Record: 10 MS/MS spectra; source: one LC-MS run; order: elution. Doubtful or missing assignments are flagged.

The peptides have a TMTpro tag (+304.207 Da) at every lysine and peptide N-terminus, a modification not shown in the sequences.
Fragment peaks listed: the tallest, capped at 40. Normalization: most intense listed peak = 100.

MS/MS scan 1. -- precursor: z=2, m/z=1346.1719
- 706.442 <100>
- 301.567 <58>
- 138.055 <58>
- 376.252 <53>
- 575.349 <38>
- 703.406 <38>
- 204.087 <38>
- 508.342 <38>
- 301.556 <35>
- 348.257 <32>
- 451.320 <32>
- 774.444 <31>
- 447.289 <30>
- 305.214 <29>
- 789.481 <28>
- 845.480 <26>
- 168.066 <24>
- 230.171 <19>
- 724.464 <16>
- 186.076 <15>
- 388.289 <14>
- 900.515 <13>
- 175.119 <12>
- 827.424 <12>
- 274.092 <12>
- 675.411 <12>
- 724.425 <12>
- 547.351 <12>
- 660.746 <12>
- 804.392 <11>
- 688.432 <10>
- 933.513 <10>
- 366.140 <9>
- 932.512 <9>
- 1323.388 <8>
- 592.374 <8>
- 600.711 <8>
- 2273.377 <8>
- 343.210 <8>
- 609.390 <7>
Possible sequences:
  AAQQAASSSGQGQQAQT(+79.97)PTGK with an M+1 precursor [very high, 98%]
Interpreted peaks:
intact tag: 305.214
a1+: 348.257
b1+: 376.252
b2+: 447.289
y1+: 451.320
y2+: 508.342
a3+: 547.351
b3+: 575.349
y3+: 609.390
a4+: 675.411
y4-H2O+: 688.432
b4+: 703.406
y4+: 706.442
b5+: 774.444
y5-H3PO4+: 789.481
b6+: 845.480
b7+: 932.512
b7+ 13C: 933.513

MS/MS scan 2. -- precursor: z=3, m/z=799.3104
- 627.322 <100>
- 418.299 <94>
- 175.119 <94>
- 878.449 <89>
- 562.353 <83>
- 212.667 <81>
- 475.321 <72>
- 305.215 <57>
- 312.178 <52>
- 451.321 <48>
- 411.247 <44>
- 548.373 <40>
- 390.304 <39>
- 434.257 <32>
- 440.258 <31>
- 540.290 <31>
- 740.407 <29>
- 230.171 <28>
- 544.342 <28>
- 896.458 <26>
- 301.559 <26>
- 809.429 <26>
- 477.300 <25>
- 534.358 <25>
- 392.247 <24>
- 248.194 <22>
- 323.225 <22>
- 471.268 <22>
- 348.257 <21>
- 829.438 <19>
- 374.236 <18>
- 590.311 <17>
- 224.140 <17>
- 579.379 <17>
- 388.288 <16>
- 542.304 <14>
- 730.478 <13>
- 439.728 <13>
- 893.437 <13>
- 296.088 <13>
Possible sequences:
  IGSM(+15.99)S(+79.97)DES(+79.97)DSS(+79.97)LSEVHR [moderate, 75%]
  IGSM(+15.99)S(+79.97)DES(+79.97)DS(+79.97)SLSEVHR [very low, 5%]
  IGS(+79.97)M(+15.99)SDES(+79.97)DSS(+79.97)LSEVHR [very low, 5%]
The doubt is over which residue is modified.
Interpreted peaks (best match):
y1+: 175.119
intact tag: 305.215
y2+: 312.178
a1+: 390.304
y3+: 411.247
b1+: 418.299
b2+: 475.321
a3+: 534.358
y4+: 540.290
b3-H2O+: 544.342
b3+: 562.353
y5+: 627.322
y6+: 740.407
y7-H3PO4+: 809.429
b6-H3PO4+: 893.437
y8-H3PO4+: 896.458

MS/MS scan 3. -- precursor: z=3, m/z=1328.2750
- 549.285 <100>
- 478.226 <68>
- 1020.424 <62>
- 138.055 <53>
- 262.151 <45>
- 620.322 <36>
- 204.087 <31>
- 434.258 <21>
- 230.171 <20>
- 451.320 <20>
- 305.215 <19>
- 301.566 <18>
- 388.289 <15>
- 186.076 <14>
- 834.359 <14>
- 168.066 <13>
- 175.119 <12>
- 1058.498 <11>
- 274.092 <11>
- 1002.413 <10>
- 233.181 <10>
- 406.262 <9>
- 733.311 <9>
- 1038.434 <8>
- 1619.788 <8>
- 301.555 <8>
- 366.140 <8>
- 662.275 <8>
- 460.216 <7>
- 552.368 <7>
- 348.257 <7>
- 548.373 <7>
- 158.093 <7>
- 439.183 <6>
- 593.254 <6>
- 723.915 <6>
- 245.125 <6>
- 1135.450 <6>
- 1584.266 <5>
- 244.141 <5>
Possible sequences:
  EDAPPEDKES(+79.97)ESEAKLDGETAS(+79.97)DSESR with an M+2 precursor [low, 50%]
  EDAPPEDKESES(+79.97)EAKLDGETAS(+79.97)DSESR with an M+2 precursor [low, 45%]
The doubt is over which residue is modified.
Interpreted peaks (best match):
y1-NH3+: 158.093
y1+: 175.119
y2-H2O+: 244.141
y2-NH3+: 245.125
y2+: 262.151
intact tag: 305.215
a1+: 406.262
b1+: 434.258
internal PPED: 439.183
y4-H2O+: 460.216
y4+: 478.226
b2+: 549.285
y5+: 593.254
b3+: 620.322
y6-H3PO4+: 662.275
y7-H3PO4+: 733.311
y8-H3PO4+: 834.359
y10-H3PO4+: 1020.424
b7+: 1058.498
y11-H3PO4+: 1135.450

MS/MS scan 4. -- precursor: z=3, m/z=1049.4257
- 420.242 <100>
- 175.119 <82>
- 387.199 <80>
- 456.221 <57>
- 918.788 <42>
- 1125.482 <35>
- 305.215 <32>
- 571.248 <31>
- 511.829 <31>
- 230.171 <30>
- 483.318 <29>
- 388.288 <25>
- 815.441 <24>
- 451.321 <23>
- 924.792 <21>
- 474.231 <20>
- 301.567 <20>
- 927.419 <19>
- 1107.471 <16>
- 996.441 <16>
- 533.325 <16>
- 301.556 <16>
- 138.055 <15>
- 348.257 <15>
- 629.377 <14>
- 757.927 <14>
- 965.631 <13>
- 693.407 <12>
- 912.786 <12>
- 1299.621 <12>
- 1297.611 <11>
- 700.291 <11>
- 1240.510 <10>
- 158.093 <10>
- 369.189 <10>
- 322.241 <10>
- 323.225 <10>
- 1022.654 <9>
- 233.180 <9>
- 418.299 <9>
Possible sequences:
  DLKGPS(+79.97)S(+79.97)QEDES(+79.97)GGLEDS(+79.97)PDR [high, 90%]
Interpreted peaks:
y1-NH3+: 158.093
y1+: 175.119
intact tag: 305.215
y3-H2O+: 369.189
y3+: 387.199
b1+: 420.242
y4-H3PO4+: 456.221
b3++: 483.318
b4++: 511.829
b2+: 533.325
y5-H3PO4+: 571.248
y6-H3PO4+: 700.291
y9-H3PO4+: 927.419
b3+: 965.631
b4+: 1022.654

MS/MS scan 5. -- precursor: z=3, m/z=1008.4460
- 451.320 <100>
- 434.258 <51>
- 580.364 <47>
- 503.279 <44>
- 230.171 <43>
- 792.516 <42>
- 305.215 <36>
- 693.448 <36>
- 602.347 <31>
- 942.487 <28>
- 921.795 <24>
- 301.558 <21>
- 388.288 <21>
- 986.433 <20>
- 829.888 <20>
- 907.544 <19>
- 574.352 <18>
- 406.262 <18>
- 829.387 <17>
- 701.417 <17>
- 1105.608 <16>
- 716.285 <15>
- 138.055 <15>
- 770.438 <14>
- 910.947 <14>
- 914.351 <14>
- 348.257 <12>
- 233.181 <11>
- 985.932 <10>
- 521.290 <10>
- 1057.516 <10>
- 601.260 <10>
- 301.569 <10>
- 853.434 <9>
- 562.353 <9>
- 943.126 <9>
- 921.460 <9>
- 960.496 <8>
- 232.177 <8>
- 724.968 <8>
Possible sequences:
  ES(+79.97)VVS(+79.97)GDDRAEEDM(+15.99)DDVLEK with an M+1 precursor [high, 90%]
Interpreted peaks:
intact tag: 305.215
a1+: 406.262
b1+: 434.258
y1+: 451.320
b2-H3PO4+: 503.279
y2-H2O+: 562.353
y2+: 580.364
b2+: 601.260
b3-H3PO4+: 602.347
y3+: 693.448
b4-H3PO4+: 701.417
y4+: 792.516
y5+: 907.544
y7-CH4SO+: 1105.608

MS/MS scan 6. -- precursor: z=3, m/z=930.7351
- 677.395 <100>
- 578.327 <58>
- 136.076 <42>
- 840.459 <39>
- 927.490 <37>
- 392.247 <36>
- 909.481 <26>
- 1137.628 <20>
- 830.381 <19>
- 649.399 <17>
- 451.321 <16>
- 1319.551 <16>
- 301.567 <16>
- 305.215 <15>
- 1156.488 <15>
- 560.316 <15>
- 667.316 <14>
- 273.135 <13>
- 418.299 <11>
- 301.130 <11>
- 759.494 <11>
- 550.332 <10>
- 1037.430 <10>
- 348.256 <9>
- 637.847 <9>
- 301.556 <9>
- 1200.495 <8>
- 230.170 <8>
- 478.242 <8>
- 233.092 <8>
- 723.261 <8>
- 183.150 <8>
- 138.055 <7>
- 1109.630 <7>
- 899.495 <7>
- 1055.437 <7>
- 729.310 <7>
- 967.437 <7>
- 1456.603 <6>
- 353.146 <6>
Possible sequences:
  SWVYSPLHY(+79.97)SARPASDGES(+79.97)DT with an M+1 precursor [very low, 20%]
  SWVYSPLHY(+79.97)SARPAS(+79.97)DGESDT with an M+1 precursor [very low, 15%]
  SWVYSPLHYS(+79.97)ARPASDGES(+79.97)DT with an M+1 precursor [very low, 15%]
  SWVYSPLHY(+79.97)S(+79.97)ARPASDGESDT with an M+1 precursor [very low, 15%]
The doubt is over which residue is modified.
Interpreted peaks (best match):
immonium Y: 136.076
intact tag: 305.215
b1+: 392.247
a2+: 550.332
b2-H2O+: 560.316
b2+: 578.327
b8++: 637.847
a3+: 649.399
b3+: 677.395
b4+: 840.459
a5+: 899.495
b5-H2O+: 909.481
b5+: 927.490
a7+: 1109.630
b7+: 1137.628

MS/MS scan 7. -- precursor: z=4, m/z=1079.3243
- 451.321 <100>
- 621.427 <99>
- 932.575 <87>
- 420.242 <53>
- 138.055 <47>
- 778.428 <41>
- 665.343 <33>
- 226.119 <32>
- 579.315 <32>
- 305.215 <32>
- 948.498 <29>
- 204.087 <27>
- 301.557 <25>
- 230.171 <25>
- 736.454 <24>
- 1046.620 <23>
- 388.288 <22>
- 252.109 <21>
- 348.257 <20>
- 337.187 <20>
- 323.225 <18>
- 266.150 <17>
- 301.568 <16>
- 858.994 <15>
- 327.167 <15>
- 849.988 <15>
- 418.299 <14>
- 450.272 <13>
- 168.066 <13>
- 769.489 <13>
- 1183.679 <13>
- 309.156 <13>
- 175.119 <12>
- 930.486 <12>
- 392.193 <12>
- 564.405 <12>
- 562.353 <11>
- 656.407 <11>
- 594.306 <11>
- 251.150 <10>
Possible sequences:
  N(+0.98)SSAIT(+79.97)S(+79.97)PKGSLPPAALEPQTTVIHNPVDGIK with an M+1 precursor [high, 90%]
Interpreted peaks:
internal PQ: 226.119
internal IH: 251.150
internal HN: 252.109
internal PPA: 266.150
intact tag: 305.215
internal PQT-H2O: 309.156
internal PQT: 327.167
internal PPAA: 337.187
b1+: 420.242
internal PPAAL: 450.272
y1+: 451.321
y2+: 564.405
internal PPAALE: 579.315
b3+: 594.306
y3+: 621.427
b4+: 665.343
y4+: 736.454
b5+: 778.428
y6+: 932.575
y7+: 1046.620
y8+: 1183.679

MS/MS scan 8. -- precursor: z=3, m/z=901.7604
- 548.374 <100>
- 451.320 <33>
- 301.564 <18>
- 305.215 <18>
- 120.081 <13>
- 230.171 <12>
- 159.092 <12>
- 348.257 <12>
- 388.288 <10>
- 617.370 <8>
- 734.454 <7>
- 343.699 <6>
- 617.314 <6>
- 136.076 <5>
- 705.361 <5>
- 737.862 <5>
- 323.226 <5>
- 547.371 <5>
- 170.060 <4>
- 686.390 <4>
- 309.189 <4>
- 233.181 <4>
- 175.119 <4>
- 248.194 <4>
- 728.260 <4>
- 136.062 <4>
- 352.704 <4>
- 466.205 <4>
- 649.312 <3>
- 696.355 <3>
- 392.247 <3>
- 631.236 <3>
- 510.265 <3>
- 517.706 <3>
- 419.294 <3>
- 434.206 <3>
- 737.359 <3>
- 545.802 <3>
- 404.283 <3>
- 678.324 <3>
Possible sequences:
  RSS(+79.97)SM(+15.99)SY(+79.97)VDGFIGTWPK with an M+1 precursor [very low, 15%]
  RSS(+79.97)SM(+15.99)SYVDGFIGT(+79.97)WPK with an M+1 precursor [very low, 10%]
  RSS(+79.97)SM(+15.99)S(+79.97)YVDGFIGTWPK with an M+1 precursor [very low, 10%]
  RS(+79.97)SSM(+15.99)SY(+79.97)VDGFIGTWPK with an M+1 precursor [very low, 5%]
The doubt is over which residue is modified.
Interpreted peaks (best match):
immonium F: 120.081
immonium Y: 136.076
immonium W: 159.092
intact tag: 305.215
b3-H3PO4++: 309.189
b4-H3PO4++: 352.704
y1+: 451.320
b5-H2O++: 466.205
y2+: 548.374
b3-H3PO4+: 617.370
b7-H2O++: 631.236
y3+: 734.454

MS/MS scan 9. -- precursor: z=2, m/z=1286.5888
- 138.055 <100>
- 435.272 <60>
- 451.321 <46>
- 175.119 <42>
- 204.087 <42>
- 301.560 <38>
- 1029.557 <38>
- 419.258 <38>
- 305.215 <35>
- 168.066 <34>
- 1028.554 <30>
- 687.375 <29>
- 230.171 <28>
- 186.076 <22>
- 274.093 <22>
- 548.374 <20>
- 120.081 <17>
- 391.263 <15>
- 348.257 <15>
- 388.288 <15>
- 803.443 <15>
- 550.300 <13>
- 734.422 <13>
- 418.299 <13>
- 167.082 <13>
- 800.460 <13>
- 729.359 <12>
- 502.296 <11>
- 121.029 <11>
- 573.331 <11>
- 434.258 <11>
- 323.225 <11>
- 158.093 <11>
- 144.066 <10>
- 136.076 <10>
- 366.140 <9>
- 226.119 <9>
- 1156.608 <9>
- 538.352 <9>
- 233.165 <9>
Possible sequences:
  NM(+15.99)ANLS(+79.97)GVNGSPQS(+79.97)ALDFIR with an M+1 precursor [low, 55%]
  NM(+15.99)ANLSGVNGS(+79.97)PQS(+79.97)ALDFIR with an M+1 precursor [very low, 35%]
The doubt is over which residue is modified.
Interpreted peaks (best match):
immonium F: 120.081
y1-NH3+: 158.093
y1+: 175.119
intact tag: 305.215
a1+: 391.263
b1+: 419.258
y3+: 435.272
b2-CH4SO+: 502.296
y4+: 550.300
b3-CH4SO+: 573.331
b4-CH4SO+: 687.375
y6+: 734.422
b5-CH4SO+: 800.460
y7-H3PO4+: 803.443
y9-H3PO4+: 1028.554
y9-H3PO4+ 13C: 1029.557

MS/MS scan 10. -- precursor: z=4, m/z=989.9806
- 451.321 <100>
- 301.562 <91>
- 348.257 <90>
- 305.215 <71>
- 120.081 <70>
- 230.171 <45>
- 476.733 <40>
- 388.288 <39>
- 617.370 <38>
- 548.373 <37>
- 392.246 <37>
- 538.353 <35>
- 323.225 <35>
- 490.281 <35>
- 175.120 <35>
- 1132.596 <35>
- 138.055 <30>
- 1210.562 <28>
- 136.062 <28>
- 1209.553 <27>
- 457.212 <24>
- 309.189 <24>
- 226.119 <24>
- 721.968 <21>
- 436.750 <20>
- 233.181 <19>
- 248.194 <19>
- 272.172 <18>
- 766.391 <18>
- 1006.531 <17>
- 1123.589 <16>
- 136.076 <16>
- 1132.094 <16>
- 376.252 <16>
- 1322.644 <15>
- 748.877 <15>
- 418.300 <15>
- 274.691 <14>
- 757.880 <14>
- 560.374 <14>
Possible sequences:
  SRS(+79.97)PGT(+79.97)PAGEGSGSPPKWQIGEQEFEALMR with an M+2 precursor [low, 60%]
  SRS(+79.97)PGTPAGEGSGS(+79.97)PPKWQIGEQEFEALMR with an M+2 precursor [very low, 20%]
The doubt is over which residue is modified.
Interpreted peaks (best match):
immonium F: 120.081
y1+: 175.120
internal PAG: 226.119
intact tag: 305.215
b3-H3PO4++: 309.189
b1+: 392.246
b6-H3PO4++: 476.733
y4+: 490.281
b3-H3PO4+: 617.370
y6+: 766.391
y16-NH3++: 1123.589
y16++: 1132.094
y16++ 13C: 1132.596
y10+: 1209.553
y10+ 13C: 1210.562
y11+: 1322.644

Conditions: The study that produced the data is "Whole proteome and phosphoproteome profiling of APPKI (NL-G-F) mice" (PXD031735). The sample was sourced from Mus musculus. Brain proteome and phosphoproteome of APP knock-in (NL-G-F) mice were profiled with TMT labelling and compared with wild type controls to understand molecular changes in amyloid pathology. Sample details: material: brain. Digestion protease: trypsin. Note that the data were acquired on Q Exactive HF with HCD fragmentation.